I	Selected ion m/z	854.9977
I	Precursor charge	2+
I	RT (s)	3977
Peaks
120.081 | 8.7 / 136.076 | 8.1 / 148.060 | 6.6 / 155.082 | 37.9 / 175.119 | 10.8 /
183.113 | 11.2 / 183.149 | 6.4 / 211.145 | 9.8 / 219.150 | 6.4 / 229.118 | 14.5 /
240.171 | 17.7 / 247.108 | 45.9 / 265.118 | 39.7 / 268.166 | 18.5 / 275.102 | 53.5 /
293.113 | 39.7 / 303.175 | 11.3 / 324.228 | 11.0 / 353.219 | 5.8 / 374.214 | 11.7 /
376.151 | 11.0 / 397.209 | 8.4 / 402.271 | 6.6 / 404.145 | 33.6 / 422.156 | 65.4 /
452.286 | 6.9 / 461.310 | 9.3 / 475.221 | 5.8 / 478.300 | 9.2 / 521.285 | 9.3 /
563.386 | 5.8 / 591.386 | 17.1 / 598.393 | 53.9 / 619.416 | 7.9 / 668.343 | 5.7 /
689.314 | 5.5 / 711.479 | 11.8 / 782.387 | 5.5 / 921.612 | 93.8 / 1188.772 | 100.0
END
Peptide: EYEVPGIPILPVVGVK (fairly confident)
Chemical formula: C82H133N17O22; Monoisotopic mass: 1707.9811 Da; Mass error: -0.2 ppm; Explained intensity: 78%; Backbone bonds with an ion: 7 of 15; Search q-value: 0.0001; Source protein: TonB family protein (MXAN_0821, Q1DE39); Location: 902-917; Protein's organism: Myxococcus xanthus; Order taken from the database: E1-Y2, P5-I7, P8-I9, P11-V12, V13-K16
What each peak is: 136.076 [imm. Y], 155.082 [internal PG], 183.149 [internal IP-CO], 211.145 [internal IP], 229.118 [internal EV], 265.118 [a2+], 268.166 [internal PGI], 275.102 [b2-H2O+], 293.113 [b2+], 324.228 [internal IPI], 353.219 [internal PVVG], 402.271 [y4+], 404.145 [b3-H2O+], 422.156 [b3+], 452.286 [internal PVVGV], 461.310 [y9++], 478.300 [internal PGIPI], 591.386 [internal PGIPIL], 598.393 [y6+], 619.416 [internal PILPVV], 711.479 [y7+], 921.612 [y9+], 1188.772 [y12+]

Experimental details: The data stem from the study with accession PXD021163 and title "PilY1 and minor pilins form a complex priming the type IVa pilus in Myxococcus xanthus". The sample material stems from Myxococcus xanthus DK 1622. Cleavage enzyme: trypsin. Tandem mass spectra were obtained on Q Exactive.